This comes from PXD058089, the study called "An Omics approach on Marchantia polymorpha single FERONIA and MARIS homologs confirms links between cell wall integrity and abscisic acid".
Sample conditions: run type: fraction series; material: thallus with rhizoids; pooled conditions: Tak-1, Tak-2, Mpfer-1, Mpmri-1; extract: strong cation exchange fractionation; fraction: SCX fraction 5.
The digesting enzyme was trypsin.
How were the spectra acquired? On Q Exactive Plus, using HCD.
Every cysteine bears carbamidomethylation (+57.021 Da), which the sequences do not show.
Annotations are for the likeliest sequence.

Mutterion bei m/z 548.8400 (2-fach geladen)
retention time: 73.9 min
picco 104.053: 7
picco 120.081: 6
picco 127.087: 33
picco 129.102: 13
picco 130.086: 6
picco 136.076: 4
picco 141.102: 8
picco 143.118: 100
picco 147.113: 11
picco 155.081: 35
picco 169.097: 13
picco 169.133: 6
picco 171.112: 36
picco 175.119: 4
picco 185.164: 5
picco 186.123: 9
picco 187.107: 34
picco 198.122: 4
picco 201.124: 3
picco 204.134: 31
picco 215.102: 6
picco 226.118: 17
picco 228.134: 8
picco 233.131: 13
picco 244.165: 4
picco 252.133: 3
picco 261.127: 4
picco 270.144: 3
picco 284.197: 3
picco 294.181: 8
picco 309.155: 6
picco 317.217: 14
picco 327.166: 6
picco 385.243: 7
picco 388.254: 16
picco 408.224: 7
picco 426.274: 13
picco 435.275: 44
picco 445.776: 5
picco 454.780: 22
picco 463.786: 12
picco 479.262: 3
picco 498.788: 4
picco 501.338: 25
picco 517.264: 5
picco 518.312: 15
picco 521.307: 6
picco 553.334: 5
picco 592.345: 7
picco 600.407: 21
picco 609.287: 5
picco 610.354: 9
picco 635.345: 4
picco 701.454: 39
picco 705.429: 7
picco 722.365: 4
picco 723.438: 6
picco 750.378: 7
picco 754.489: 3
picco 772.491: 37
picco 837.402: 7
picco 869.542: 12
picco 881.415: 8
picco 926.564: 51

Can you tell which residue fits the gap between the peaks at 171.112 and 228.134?
With a residue mass of 57.021, glycine (G) matches the gap of 57.022.

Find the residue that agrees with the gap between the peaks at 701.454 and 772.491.
That is a gap of 71.037, so it matches alanine (A) (residue mass 71.037).

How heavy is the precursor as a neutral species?
Multiplying (m/z − 1.00728) by 2 gives a neutral mass of 1095.665 Da.

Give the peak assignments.
147.113 y1 +K; 204.134 y2 +G; 317.217 y3 +I; 388.254 y4 +A; 501.338 y5 +L; 600.407 y6 +V; 701.454 y7 +T; 772.491 y8 +A; 869.542 y9 +P; 435.275 y9^2+; 926.564 y10 +G; 463.786 y10^2+; 171.112 b2 +AV; 228.134 b3 +G; 129.102 y1-18; 130.086 y1-17; 186.123 y2-18; 187.107 y2-17; 426.274 y9-18^2+; 454.780 y10-18^2+; 479.262 b6-18; 143.118 a2; 127.087 GP-28 internal; 141.102 PA-28 internal; 155.081 GP internal; 169.097 PA internal; 201.124 TV internal; 226.118 GPA internal; 252.133 PAT-18 internal; 270.144 PAT internal; 284.197 VLA internal; 327.166 GPAT internal; 385.243 ATVL internal; 553.334 PATVLA internal

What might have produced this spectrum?
#1 AVGPATVLAIGK 99%